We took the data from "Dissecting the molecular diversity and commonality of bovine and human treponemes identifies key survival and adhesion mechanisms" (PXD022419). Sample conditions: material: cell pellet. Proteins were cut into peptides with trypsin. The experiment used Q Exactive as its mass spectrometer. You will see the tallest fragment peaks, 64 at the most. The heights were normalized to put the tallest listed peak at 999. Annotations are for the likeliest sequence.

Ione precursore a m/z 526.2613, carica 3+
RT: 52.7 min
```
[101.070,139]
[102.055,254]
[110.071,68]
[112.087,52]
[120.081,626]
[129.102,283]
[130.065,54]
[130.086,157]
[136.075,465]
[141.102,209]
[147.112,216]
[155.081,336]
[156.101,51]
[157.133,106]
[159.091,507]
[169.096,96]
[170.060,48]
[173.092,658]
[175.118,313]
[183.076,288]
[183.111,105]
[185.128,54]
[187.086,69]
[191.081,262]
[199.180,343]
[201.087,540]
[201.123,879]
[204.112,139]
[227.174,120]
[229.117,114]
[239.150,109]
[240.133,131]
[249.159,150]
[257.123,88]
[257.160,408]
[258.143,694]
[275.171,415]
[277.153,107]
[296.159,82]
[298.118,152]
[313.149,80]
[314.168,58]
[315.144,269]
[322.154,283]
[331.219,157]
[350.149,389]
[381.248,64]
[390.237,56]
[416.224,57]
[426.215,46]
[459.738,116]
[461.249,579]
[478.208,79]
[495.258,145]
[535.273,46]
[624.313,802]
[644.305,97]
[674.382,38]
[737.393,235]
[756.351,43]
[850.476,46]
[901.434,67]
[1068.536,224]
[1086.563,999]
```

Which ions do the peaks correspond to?
R-NH3 immonium at 112.087, F immonium at 120.081, y1 at 175.118, a2 at 201.123, b2 at 229.117, internal SGI-H2O at 240.133, internal SGI at 258.143, internal PASG at 313.149, y2 at 331.219, y8++ at 416.224, y9++ at 459.738, y10++ at 495.258, y11-NH3++ at 535.273, y6-NH3 at 644.305, y11 at 1086.563

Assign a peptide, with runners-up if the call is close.
DLFDPASGIGSADRR
ID confidence: very strong
Probably mixed in: EALIYWQK, 2+, precursor 525.78. Ions: y1 at 147.112, b2 at 201.087, y2 at 275.171, b3 at 314.168, y3 at 461.249, y4 at 624.313, y5 at 737.393, y6 at 850.476